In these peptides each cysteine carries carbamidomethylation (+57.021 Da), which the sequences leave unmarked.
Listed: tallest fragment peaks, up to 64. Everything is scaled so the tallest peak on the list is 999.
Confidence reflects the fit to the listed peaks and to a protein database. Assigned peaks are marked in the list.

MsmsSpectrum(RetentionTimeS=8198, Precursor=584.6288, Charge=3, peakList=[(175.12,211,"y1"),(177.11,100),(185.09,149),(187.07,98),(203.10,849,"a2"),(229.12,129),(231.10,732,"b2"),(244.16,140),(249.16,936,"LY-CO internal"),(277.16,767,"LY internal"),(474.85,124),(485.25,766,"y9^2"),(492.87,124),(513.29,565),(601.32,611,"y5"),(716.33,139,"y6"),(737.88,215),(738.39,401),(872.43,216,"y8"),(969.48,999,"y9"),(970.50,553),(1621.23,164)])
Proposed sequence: TELYLYPGVDHAFAR (90%)
PTMs: none
Mass error: -1.9 ppm
Share of listed intensity explained: 69%
Cleavages seen: 6 of 14
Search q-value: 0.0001
Protein match: Dienelactone hydrolase family protein (PA2682, Q9I0F6)
Location: 192-206
Taxon: Pseudomonas aeruginosa
Observed mass: 1750.865 Da
Residues the ladder does not order: T1-E2, L3-Y6, G8-V9, H11-A14

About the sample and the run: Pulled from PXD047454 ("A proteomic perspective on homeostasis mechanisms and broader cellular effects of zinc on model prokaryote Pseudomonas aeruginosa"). In terms of species, the sample is from Pseudomonas aeruginosa PAO1. Proteomic study of how zinc availability affects Pseudomonas aeruginosa, comparing cultures grown in M9 minimal medium with or without 14.2 µM added Zn2+. Strain MPAO1 and a cntM knockout unable to make the zinc-complexing metabolite pseudopaline were used, with biological triplicates analysed by both DDA and DIA. Conditions of this sample: material: cells; medium: M9 minimal medium; time: 16 h (mid-log phase). The proteins were cleaved with trypsin. Mass spectrometer: Q Exactive.